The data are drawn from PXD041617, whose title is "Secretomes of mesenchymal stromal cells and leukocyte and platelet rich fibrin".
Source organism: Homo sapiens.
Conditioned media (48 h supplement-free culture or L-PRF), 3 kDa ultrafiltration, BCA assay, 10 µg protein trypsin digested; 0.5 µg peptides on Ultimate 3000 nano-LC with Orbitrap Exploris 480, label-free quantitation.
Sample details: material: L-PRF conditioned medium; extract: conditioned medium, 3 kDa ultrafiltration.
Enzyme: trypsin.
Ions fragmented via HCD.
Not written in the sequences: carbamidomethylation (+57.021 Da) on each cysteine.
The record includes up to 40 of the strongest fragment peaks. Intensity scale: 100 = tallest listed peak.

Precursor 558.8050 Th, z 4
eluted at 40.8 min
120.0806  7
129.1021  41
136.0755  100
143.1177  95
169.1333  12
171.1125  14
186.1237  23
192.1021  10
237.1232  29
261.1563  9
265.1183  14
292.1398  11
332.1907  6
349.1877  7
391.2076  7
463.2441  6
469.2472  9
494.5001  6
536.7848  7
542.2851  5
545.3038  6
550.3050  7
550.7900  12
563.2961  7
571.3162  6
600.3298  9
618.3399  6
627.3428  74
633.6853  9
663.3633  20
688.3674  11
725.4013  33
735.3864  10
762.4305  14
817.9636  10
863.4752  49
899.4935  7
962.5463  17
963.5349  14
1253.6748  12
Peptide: GLYTYGKPVPGHVTVSICRK (99%)
Formula: C101H162N28O27S
Theoretical neutral mass: 2231.1885 Da
Mass error: +1.1 ppm
Intensity explained: 81%
Bonds covered: 12 of 19
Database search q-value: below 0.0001
Source protein: Alpha-2-macroglobulin (A2M, P01023)
Protein positions: 252-271
Protein's organism: Homo sapiens
Measured neutral mass: 2231.191 Da
Cleavage: one end was not made by the enzyme
Residues the ladder does not order: G1-L2, G6-K7, P8-V9, P10-G11, S16-I17, C18-K20
Matched peaks:
mz,ion
136.08,imm(Y)
143.12,a(2)
627.34,y(11)^2
863.48,y(7)
129.10,y(1)-18
725.40,y(13)^2
237.12,int. YT-28
186.12,int. GK
663.36,y(5)
962.55,y(8)
171.11,b(2)
762.43,y(6)
265.12,int. YT
1253.67,y(11)
292.14,int. PGH
817.96,y(15)^2
633.69,y(17)^3
899.49,y(16)^2
349.19,int. YGK
550.31,y(9)^2
391.21,int. VPGH
618.34,y(11)-18^2
463.24,y(3)